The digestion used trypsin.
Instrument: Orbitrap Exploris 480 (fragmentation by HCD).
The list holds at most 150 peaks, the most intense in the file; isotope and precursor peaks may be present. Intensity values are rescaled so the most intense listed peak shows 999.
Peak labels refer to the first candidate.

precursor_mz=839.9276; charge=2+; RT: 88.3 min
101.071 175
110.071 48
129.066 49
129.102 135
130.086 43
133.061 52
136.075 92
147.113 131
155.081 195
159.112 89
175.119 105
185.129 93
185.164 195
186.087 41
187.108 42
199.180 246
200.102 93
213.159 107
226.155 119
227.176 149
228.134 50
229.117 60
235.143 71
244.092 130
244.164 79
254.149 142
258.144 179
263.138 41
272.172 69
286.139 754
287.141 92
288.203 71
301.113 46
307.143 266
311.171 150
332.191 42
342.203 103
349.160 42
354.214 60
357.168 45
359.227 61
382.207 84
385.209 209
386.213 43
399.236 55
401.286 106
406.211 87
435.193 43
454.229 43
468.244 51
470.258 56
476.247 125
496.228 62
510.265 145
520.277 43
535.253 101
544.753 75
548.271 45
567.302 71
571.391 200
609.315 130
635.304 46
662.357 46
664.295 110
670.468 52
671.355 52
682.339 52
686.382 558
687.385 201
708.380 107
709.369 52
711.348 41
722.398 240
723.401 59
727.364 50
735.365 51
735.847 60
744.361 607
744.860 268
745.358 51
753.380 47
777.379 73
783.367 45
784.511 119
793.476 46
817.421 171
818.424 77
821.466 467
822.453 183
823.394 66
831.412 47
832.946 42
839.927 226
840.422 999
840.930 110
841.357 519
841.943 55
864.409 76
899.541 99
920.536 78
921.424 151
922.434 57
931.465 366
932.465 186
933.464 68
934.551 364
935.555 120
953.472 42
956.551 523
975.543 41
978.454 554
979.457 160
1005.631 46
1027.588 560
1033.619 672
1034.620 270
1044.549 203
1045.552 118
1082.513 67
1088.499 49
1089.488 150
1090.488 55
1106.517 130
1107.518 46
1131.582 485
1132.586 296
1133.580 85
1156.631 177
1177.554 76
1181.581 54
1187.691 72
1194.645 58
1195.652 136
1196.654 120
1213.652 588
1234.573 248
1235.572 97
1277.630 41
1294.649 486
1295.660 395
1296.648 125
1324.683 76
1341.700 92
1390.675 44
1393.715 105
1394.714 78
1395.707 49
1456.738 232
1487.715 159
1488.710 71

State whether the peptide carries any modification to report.
No, nothing to report.

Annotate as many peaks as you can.
147.113 = y1 +K, 332.191 = y3 +GQ, 476.247 = y5 +GS, 686.382 = y7 +PL, 817.421 = y8 +M, 931.465 = y9 +N, 1044.549 = y10 +I, 1131.582 = y11 +S, 1294.649 = y12 +Y, 1393.715 = y13 +V, 286.139 = b3 +DGI, 385.209 = b4 +V, 548.271 = b5 +Y, 635.304 = b6 +S, 129.102 = y1-18, 130.086 = y1-17, 1277.630 = y12-17, 258.144 = a3, 520.277 = a5, 831.412 = prec-17^2, 839.927 = prec^2, 101.071 = imm(Q), 136.075 = imm(Y), 287.141 = b3 M+1, 386.213 = b4 M+1, 687.385 = y7 M+1, 818.424 = y8 M+1, 932.465 = y9 M+1, 933.464 = y9 M+2, 1045.552 = y10 M+1, 1132.586 = y11 M+1, 1133.580 = y11 M+2, 1295.660 = y12 M+1, 1394.714 = y13 M+1, 1395.707 = y13 M+2

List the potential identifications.
1. DGIVYSINMPLGSGQK (99%)

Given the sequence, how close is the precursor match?
Using the theoretical m/z of 839.9271, one obtains an error of +0.6 ppm.